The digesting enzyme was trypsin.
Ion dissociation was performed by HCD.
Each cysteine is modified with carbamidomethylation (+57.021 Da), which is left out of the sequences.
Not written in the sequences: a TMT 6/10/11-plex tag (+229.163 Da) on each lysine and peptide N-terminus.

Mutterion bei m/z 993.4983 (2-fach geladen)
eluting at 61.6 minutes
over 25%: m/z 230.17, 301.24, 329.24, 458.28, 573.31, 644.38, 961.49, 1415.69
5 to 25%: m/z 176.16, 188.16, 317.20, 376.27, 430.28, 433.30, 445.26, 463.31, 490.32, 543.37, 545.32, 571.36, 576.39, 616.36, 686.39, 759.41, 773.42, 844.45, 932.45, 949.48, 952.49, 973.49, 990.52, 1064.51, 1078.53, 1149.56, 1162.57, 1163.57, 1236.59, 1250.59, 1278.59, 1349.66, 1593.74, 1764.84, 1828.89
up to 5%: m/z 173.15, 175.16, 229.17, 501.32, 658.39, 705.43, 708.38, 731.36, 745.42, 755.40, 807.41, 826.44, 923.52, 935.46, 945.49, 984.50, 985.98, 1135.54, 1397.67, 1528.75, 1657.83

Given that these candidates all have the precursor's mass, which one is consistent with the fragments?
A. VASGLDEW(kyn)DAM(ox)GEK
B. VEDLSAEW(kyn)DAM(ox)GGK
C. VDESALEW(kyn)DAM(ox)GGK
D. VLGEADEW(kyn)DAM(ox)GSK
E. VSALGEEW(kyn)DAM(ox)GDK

B, VEDLSAEW(kyn)DAM(ox)GGK. Counting the matched b and y ions gives 2 for A, 14 for B, 12 for C, 3 for D and 2 for E.

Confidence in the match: high
Peak identities: intact tag = 230.17, a1 = 301.24, b1 = 329.24, y1 = 376.27, a2 = 430.28, y2 = 433.30, b2 = 458.28, y3 = 490.32, a3 = 545.32, b3 = 573.31, a4 = 658.39, b4 = 686.39, y5 = 708.38, a5 = 745.42, b5-18 = 755.40, y6-64 = 759.41, b5 = 773.42, b6-18 = 826.44, b6 = 844.45, y7-64 = 949.48, prec-64^2+ = 961.49, b7 = 973.49, prec-18^2+ = 984.50, y8-64 = 1078.53, b8 = 1163.57, y10-64 = 1236.59, b9 = 1278.59, b10 = 1349.66